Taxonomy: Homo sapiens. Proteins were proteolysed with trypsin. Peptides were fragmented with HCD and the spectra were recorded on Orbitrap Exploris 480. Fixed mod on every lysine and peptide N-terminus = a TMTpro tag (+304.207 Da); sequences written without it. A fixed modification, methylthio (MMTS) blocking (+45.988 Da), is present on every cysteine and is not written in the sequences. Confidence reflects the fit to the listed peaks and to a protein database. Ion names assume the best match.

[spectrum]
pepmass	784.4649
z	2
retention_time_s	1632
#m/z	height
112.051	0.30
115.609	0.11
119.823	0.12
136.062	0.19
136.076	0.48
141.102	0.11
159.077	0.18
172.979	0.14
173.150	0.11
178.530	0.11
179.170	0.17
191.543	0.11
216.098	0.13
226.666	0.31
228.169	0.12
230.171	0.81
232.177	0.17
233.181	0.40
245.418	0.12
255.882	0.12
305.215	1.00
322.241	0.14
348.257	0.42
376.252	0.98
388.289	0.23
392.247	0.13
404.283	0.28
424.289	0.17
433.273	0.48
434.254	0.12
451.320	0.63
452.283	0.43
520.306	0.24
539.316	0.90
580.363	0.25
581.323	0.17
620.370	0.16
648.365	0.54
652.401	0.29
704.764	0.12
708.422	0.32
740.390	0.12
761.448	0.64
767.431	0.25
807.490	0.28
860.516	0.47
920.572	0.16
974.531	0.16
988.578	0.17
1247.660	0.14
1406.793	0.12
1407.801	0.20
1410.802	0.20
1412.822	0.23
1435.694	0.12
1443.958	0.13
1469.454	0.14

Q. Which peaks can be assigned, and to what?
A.
mz,ion
305.215,cleaved tag
761.448,b4
451.320,y1
648.365,b3
433.273,b1
860.516,b5
708.422,y3
807.490,y4
580.363,y2
520.306,b2
988.578,b6
620.370,a3
920.572,y5

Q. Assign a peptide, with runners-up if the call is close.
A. QSQLVQEK
Est. probability: 99%

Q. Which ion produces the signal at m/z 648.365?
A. Assignment for m/z 648.365: b3, i.e. the first 3 residues (QSQ), charge 1+.